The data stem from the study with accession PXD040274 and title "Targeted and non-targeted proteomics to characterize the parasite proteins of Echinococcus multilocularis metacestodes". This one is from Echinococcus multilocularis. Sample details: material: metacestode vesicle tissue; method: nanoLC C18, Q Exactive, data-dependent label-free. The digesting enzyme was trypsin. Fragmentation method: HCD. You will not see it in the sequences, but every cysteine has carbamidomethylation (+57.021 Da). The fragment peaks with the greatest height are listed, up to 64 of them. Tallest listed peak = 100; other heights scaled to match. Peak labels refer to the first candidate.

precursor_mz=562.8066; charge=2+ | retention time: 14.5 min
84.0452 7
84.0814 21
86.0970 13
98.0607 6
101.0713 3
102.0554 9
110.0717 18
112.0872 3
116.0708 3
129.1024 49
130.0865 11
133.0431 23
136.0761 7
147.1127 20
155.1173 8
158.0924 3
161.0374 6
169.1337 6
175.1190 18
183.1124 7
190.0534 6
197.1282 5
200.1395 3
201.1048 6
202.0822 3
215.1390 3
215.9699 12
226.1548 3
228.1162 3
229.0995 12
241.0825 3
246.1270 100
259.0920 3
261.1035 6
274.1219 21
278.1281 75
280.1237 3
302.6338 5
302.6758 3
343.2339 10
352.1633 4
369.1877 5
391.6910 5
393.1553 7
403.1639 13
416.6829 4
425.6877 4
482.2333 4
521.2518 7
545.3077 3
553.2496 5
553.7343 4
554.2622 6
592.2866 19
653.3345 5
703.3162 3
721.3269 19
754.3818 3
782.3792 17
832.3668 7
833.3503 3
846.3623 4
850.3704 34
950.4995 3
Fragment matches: 147.1127: y1 | 343.2339: y3 | 369.1877: b3 | 554.2622: b5 | 653.3345: b6 | 782.3792: b7 | 391.6910: b7++ | 129.1024: y1-H2O | 130.0865: y1-NH3 | 950.4995: y9-H2O | 352.1633: b3-NH3 | 754.3818: a7 | 84.0452: immonium E-H2O | 84.0814: immonium K-NH3 | 101.0713: immonium Q | 102.0554: immonium E | 112.0872: immonium R-NH3
Best hit: RPDGQVEPVK (90%)
Mods: none
Matched intensity: 25%
Cleavages seen: 5 of 9
Organism: Echinococcus multilocularis